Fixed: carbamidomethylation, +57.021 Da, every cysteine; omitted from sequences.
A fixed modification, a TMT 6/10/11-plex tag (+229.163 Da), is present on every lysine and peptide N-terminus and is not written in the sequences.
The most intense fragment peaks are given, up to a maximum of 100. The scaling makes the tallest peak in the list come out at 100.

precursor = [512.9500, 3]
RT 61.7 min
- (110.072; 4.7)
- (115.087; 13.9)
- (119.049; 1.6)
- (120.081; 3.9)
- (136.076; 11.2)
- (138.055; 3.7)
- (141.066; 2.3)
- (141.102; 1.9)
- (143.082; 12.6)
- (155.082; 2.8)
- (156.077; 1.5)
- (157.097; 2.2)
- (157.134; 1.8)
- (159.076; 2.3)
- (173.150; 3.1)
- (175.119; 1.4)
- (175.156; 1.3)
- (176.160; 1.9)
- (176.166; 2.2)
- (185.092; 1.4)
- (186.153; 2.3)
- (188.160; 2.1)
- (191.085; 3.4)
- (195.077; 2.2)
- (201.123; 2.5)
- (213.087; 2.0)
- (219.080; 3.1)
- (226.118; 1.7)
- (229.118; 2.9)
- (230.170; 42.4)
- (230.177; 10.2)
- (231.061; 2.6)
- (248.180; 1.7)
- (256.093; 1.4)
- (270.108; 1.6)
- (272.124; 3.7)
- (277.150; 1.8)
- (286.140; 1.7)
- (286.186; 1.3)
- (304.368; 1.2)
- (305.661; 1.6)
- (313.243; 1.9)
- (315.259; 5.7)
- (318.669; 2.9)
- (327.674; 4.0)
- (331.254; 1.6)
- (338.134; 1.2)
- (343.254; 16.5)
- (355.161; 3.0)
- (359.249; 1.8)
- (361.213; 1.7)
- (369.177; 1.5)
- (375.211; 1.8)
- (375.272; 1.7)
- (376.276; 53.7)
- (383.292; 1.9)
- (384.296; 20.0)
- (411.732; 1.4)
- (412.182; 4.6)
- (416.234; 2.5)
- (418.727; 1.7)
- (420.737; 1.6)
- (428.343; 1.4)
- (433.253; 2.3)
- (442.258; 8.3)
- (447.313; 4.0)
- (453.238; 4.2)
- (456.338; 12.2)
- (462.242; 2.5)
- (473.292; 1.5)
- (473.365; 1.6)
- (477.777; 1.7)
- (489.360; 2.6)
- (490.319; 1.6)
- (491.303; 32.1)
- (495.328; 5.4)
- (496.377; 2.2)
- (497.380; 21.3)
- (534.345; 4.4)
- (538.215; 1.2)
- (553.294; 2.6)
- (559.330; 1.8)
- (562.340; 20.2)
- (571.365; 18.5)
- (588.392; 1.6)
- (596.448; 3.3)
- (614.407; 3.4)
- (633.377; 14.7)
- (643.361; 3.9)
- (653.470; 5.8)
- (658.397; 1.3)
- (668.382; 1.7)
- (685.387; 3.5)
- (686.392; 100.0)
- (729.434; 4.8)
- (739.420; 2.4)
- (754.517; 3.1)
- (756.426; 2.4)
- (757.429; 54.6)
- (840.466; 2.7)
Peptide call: LLDDAM[+15.9949]AADK
How sure: firm, 99%
Not ruled out: n/a
Mods: oxidation on M6
Formula: C60[13C]8H115N13[15N]2O22S
Mass error: +0.7 ppm
Matched intensity: 64%
Backbone bonds with an ion: 9 of 9
From protein: Glyoxalase domain-containing protein 4 (GLOD4, Q9HC38)
Observed mass: 1535.828 Da
Peak identities:
376.276  y1
491.303  y2
562.340  y3
633.377  y4
343.254  b1
456.338  b2
571.365  b3
686.392  b4
757.429  b5
359.249  y1-NH3
473.292  y2-H2O
668.382  b4-H2O
739.420  b5-H2O
840.466  b6-CH4SO
315.259  a1
428.343  a2
658.397  a4
729.434  a5
115.087  internal AA-CO
143.082  internal AA
191.085  internal AM[+15.9949]-CO
201.123  internal LD-CO
219.080  internal AM[+15.9949]
229.118  internal LD
231.061  internal DD
230.170  intact tag

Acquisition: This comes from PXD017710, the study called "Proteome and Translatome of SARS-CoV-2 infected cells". The sample analysed here came from Homo sapiens. Human cells were infected with SARS-CoV-2 and their proteome and translatome were profiled at 2, 6, 10 and 24 hours after infection. Samples were multiplexed with TMT labelling, with a bridge channel of control sample, and the pooled multiplex was fractionated by high-pH reversed-phase chromatography. Conditions of this sample: run type: fraction series; material: cells; fraction: 3. For digestion, trypsin was used. The peptide ions were fragmented by HCD; the mass spectrometer was Q Exactive HF.